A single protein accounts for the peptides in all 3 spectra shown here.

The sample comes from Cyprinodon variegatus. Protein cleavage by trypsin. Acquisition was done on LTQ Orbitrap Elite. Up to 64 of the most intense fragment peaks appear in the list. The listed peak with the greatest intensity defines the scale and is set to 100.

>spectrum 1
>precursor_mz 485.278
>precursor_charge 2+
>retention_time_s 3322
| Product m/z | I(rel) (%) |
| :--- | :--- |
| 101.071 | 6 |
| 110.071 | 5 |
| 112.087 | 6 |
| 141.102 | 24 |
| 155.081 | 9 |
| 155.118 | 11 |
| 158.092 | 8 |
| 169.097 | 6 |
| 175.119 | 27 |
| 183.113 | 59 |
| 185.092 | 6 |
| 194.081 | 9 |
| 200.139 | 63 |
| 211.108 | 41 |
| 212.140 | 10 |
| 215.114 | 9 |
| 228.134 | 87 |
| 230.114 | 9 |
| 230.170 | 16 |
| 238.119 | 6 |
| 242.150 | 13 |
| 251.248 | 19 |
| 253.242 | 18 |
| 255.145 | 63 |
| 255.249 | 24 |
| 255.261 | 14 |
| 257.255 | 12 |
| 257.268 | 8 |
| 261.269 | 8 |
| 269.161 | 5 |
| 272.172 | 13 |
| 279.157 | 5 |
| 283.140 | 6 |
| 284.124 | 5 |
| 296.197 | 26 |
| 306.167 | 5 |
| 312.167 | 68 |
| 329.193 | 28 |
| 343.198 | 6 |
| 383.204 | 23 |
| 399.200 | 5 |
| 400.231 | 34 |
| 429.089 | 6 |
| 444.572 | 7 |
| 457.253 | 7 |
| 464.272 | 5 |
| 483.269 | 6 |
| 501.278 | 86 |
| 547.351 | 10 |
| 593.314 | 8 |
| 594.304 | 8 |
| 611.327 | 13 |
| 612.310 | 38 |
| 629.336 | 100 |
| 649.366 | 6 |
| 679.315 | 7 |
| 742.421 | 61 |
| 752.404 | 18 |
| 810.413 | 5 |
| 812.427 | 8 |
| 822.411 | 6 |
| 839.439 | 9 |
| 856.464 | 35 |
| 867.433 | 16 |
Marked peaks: 175.119: y1+, 272.172: y2+, 329.193: y3+, 400.231: y4+, 501.278: y5+, 629.336: y6+, 742.421: y7+, 856.464: y8+, 228.134: b2+, 158.092: y1-NH3+, 255.145: y2-NH3+, 312.167: y3-NH3+, 383.204: y4-NH3+, 483.269: y5-H2O+, 611.327: y6-H2O+, 612.310: y6-NH3+, 306.167: y6-H2O++, 839.439: y8-NH3+, 211.108: b2-NH3+, 200.139: a2+, 155.081: internal-GP, 230.114: internal-QT, 242.150: internal-IQ, 343.198: internal-IQT, 101.071: imm(Q), 112.087: imm(R-NH3)
Rank 1: LNIQTAGPR (0.99)

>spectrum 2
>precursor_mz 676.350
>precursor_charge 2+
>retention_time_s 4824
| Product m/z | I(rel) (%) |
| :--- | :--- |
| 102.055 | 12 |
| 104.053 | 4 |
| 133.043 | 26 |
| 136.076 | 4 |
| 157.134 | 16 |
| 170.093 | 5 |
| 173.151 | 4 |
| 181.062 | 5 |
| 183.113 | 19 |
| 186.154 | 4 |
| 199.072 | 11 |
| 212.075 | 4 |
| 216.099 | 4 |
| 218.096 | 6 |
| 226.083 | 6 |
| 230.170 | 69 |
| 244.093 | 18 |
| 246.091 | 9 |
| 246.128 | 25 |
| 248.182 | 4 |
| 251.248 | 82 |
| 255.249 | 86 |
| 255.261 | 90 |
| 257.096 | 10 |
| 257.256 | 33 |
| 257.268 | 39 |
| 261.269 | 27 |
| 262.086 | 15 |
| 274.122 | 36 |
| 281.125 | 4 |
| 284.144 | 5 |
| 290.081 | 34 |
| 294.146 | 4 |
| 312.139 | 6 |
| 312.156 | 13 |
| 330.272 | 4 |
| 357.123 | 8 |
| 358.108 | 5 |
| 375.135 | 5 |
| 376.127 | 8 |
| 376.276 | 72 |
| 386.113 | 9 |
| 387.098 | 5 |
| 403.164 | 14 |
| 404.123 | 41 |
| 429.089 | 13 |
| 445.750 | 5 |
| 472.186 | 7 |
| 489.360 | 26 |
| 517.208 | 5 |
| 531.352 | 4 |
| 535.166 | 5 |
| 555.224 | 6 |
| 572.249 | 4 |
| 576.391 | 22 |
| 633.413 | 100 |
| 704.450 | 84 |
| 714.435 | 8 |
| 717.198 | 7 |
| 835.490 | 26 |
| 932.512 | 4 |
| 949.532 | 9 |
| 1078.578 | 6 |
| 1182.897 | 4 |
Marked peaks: 376.276: y1+, 489.360: y2+, 576.391: y3+, 633.413: y4+, 704.450: y5+, 835.490: y6+, 949.532: y7+, 1078.578: y8+, 274.122: b2+, 403.164: b3+, 517.208: b4+, 932.512: y7-NH3+, 246.128: a2+, 216.099: internal-AGS, 357.123: internal-ENM-H2O, 375.135: internal-ENM, 386.113: internal-C[+57.0215]EN-H2O, 404.123: internal-C[+57.0215]EN, 535.166: internal-C[+57.0215]ENM, 102.055: imm(E), 104.053: imm(M), 133.043: imm(C(cam)), 230.170: intact tag
Rank 1: LC[+57.0215]ENMAGSLK[+229.1629] (0.99)

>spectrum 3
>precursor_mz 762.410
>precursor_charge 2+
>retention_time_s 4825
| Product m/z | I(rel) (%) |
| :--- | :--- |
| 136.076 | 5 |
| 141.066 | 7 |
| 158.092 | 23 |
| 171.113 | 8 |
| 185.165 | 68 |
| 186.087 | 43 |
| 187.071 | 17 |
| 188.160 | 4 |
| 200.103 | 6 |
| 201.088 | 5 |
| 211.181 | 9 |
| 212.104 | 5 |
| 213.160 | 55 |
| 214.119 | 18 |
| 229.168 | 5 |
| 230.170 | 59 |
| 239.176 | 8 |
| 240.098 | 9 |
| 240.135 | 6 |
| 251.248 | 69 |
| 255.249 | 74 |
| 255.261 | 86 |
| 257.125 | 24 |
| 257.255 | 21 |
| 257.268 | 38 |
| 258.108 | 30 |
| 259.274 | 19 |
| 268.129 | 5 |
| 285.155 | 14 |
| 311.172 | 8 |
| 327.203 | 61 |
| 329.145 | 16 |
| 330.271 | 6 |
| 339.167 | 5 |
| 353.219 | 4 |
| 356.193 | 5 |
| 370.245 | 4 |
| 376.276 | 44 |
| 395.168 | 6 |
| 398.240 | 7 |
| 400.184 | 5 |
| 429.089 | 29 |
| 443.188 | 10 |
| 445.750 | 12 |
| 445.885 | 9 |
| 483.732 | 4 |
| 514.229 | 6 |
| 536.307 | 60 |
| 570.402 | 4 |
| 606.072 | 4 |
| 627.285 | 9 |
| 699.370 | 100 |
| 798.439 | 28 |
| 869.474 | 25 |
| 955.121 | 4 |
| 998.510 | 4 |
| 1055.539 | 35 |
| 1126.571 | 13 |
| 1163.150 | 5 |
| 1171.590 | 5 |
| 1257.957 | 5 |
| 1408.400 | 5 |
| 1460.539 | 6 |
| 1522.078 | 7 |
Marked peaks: 376.276: y1+, 536.307: y2+, 699.370: y3+, 798.439: y4+, 869.474: y5+, 998.510: y6+, 1055.539: y7+, 1126.571: y8+, 213.160: b2+, 327.203: b3+, 398.240: b4+, 185.165: a2+, 370.245: a4+, 200.103: internal-AAG, 240.098: internal-AGE-H2O, 257.125: internal-NAA, 258.108: internal-AGE, 285.155: internal-VNA, 329.145: internal-AAGE, 356.193: internal-VNAA, 136.076: imm(Y), 230.170: intact tag
Rank 1: LVNAAGEAVYC[+57.0215]K[+229.1629] (0.99)

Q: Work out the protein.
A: Catalase (A0A3Q2EEA2).

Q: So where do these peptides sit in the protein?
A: LNIQTAGPR (39-47), LVNAAGEAVYCK (222-233), LCENMAGSLK (459-468).

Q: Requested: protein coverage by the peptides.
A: The covered part amounts to 31 of 527 residues (6%).